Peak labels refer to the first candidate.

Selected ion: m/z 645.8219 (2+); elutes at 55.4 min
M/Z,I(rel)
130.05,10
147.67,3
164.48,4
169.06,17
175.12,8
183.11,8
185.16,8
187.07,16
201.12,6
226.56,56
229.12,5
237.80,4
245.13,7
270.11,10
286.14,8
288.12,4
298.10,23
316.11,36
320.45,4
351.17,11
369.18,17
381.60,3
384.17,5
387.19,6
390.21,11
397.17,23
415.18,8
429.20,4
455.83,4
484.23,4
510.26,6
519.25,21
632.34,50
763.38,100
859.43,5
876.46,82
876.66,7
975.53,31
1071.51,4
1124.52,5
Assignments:
175.12: y1 +R
390.21: y3 +NT
519.25: y4 +E
632.34: y5 +L
763.38: y6 +M
876.46: y7 +L
975.53: y8 +V
187.07: b2 +EG
316.11: b3 +E
415.18: b4 +V
859.43: y7-NH3
169.06: b2-H2O
298.10: b3-H2O
397.17: b4-H2O
510.26: b5-H2O
288.12: a3
387.19: a4
201.12: internal-EV-CO
229.12: internal-EV
245.13: internal-LM
286.14: internal-GEV
Sequence: EGEVLMLENTR (almost certain, 99%)
Monoisotopic mass: 1289.6286 Da
Precursor mass error: +0.5 ppm
Cleavages seen: 8 of 10
Protein's organism: Fervidobacterium gondwanense
Precursor neutral mass: 1289.629 Da

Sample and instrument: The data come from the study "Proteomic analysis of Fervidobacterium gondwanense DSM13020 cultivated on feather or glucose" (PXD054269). Material from Fervidobacterium gondwanense DSM 13020 was analysed. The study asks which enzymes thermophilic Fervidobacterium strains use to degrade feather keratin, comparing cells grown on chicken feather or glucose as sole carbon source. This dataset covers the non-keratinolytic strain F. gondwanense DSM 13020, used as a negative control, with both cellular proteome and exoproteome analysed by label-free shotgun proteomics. Recorded for this sample: strain: DSM 13020; genome: CP126501. Proteolytic enzyme: trypsin. For these measurements the instrument was Orbitrap Exploris 480.